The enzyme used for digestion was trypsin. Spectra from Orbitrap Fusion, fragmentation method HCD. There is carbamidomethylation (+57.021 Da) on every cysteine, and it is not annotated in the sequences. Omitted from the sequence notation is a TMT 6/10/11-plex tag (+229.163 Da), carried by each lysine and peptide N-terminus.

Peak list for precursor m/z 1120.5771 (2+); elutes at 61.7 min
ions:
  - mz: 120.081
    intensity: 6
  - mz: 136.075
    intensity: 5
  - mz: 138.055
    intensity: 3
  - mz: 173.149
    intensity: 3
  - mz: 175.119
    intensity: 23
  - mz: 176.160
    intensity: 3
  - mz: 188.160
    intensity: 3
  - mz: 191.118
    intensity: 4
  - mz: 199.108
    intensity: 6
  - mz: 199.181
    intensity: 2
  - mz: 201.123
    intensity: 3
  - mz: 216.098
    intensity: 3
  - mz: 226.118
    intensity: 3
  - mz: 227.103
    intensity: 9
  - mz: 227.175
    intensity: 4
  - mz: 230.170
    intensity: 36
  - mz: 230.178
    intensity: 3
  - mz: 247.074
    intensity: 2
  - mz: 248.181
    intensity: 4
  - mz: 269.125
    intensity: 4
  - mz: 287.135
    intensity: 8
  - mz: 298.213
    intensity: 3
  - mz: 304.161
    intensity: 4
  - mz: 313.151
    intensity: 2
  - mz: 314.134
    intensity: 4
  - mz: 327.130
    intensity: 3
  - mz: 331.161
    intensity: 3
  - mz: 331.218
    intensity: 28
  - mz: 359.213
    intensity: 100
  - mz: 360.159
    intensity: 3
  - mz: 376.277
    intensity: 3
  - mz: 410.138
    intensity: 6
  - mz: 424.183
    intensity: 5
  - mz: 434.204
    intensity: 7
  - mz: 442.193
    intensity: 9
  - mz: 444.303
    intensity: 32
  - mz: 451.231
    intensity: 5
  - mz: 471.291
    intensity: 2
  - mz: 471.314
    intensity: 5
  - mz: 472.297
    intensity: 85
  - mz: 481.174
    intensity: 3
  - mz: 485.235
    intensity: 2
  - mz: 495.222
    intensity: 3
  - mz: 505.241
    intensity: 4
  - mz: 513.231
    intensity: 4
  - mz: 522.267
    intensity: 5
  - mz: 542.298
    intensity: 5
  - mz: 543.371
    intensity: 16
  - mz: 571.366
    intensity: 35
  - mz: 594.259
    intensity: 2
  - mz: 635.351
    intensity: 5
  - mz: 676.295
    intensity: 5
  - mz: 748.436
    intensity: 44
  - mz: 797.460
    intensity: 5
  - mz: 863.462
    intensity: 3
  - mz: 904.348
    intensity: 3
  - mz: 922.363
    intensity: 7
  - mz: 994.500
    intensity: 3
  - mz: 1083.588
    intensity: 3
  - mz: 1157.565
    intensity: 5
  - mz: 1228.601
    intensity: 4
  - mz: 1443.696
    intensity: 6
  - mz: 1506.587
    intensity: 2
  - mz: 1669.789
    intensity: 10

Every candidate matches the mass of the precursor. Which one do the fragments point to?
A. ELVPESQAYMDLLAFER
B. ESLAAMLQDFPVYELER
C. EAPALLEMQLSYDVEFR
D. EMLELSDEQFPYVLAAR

A, which is ELVPESQAYMDLLAFER.

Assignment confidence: confident
Marked peaks: 120.081 (immonium F), 136.075 (immonium Y), 175.119 (y1), 199.108 (internal PE-CO), 199.181 (internal LL-CO), 216.098 (internal SQ), 227.103 (internal PE), 227.175 (internal LL), 230.170 (cleaved tag), 247.074 (internal MD), 287.135 (y2-NH3), 298.213 (internal LLA), 304.161 (y2), 314.134 (internal PES), 331.218 (a1), 359.213 (b1), 360.159 (internal MDL), 410.138 (internal YMD), 434.204 (y3-NH3), 442.193 (internal PESQ), 444.303 (a2), 451.231 (y3), 472.297 (b2), 481.174 (internal AYMD), 505.241 (y4-NH3), 513.231 (internal PESQA), 522.267 (y4), 543.371 (a3), 571.366 (b3), 635.351 (y5), 676.295 (internal PESQAY), 748.436 (y6), 797.460 (b5), 863.462 (y7), 994.500 (y8), 1083.588 (b8), 1157.565 (y9), 1228.601 (y10), 1443.696 (y12), 1669.789 (y14)